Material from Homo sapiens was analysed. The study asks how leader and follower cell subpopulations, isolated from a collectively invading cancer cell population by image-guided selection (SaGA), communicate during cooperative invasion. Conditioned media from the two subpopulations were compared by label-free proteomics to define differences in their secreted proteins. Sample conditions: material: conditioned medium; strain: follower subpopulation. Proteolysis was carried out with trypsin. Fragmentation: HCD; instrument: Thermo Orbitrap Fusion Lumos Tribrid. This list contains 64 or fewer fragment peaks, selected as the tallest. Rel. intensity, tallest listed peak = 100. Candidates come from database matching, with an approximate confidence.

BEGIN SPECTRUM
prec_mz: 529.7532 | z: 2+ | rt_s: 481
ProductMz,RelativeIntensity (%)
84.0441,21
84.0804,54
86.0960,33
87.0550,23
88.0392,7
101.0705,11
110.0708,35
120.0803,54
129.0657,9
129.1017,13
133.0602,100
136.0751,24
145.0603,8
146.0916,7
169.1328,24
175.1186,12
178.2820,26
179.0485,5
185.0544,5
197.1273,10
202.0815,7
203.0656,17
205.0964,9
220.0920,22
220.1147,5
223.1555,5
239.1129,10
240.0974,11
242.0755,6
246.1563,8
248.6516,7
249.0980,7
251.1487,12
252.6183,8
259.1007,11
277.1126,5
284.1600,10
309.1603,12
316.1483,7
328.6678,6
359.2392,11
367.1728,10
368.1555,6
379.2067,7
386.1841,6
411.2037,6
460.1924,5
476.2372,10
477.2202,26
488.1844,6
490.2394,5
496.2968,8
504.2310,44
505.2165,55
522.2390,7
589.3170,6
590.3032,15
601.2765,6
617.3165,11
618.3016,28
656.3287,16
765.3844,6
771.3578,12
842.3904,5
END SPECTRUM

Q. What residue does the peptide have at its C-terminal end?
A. Asparagine, i.e. N.

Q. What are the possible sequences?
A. QQQHLFGSN, 0.99

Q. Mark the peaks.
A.
133.0602	y1
505.2165	b4-NH3
120.0803	imm F
504.2310	b4-H2O
110.0708	imm H
86.0960	imm L/I
618.3016	b5-NH3
87.0550	imm N
220.0920	y2
84.0441	imm Q-NH3
203.0656	y2-NH3
309.1603	b5-H2O 2+
251.1487	int HL
240.0974	b2-NH3
259.1007	y3-H2O
617.3165	b5-H2O
101.0705	a1
239.1129	b2-H2O
367.1728	b3-H2O
205.0964	int FG
252.6183	b4-H2O 2+
145.0603	int GS
522.2390	b4
202.0815	y2-H2O
379.2067	int QHL
411.2037	b7-H2O 2+
368.1555	b3-NH3
277.1126	y3
223.1555	int HL-CO

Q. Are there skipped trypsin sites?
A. None.

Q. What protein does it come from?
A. Serotransferrin (TF, P02787), residues 622 to 630.